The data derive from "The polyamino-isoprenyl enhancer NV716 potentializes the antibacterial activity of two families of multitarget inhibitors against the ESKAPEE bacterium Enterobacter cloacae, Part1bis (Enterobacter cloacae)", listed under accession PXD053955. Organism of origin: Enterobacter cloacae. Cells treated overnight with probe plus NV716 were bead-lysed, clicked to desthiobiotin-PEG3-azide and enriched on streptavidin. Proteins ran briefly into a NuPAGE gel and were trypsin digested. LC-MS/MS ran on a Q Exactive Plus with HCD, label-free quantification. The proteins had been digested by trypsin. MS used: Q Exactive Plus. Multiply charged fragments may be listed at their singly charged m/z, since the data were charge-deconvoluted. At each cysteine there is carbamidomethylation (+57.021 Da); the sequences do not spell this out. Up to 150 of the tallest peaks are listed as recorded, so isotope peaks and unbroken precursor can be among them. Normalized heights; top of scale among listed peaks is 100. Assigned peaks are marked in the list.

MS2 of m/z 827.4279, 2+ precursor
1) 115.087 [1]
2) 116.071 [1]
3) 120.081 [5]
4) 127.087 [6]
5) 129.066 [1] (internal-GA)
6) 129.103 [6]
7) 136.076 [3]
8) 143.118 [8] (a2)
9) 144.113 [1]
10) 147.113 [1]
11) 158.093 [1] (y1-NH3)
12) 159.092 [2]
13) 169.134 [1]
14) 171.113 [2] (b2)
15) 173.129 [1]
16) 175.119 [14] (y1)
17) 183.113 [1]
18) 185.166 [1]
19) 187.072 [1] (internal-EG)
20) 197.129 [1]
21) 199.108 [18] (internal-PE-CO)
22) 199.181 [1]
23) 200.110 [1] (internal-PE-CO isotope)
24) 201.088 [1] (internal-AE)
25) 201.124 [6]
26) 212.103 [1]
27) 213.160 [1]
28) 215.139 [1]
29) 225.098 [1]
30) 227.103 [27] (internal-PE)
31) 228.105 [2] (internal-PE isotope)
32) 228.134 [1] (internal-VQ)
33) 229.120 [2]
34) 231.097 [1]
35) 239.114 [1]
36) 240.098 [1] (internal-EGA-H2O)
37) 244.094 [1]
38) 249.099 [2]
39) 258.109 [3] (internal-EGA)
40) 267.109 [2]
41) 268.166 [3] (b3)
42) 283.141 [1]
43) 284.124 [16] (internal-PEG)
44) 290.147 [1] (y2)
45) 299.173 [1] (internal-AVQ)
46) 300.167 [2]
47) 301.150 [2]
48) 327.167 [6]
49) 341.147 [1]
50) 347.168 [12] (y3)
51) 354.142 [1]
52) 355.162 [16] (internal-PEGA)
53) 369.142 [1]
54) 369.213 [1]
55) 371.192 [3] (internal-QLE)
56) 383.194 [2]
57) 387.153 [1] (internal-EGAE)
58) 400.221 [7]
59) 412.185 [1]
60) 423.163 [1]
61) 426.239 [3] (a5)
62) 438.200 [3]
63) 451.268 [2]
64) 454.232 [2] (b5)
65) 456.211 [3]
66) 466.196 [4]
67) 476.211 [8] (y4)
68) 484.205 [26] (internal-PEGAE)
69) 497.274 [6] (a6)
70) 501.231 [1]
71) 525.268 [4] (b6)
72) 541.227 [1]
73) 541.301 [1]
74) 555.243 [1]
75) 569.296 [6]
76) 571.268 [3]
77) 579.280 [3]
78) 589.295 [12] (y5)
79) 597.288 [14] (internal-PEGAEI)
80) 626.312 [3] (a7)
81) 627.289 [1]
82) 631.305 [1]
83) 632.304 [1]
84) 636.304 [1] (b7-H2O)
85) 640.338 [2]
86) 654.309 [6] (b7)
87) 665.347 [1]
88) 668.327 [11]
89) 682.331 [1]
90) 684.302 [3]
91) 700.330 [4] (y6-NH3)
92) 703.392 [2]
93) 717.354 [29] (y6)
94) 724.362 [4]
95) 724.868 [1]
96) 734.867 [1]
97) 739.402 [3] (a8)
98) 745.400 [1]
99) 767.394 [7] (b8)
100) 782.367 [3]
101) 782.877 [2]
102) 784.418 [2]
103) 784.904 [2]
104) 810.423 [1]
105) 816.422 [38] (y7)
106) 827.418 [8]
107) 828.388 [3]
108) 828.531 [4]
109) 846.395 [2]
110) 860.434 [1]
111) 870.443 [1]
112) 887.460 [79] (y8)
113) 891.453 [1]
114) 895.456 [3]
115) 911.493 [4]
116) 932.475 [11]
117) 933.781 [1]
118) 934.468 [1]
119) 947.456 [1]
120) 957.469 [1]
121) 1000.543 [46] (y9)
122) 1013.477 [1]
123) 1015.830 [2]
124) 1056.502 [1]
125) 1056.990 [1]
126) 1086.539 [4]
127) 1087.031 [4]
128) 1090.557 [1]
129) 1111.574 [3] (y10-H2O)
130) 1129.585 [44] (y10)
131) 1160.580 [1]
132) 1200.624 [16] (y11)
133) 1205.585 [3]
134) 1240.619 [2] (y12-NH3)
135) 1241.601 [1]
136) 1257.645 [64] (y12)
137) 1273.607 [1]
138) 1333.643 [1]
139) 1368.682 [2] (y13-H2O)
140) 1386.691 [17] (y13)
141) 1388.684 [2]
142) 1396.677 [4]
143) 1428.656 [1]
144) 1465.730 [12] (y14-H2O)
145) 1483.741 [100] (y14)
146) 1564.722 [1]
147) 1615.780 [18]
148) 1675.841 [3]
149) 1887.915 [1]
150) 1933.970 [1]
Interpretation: GLPEGAEIAVQLEGDR, 0.99
Mods: none
Chemical formula: C70H116N20O26
Intensity explained: 74%
Observed mass: 1652.841 Da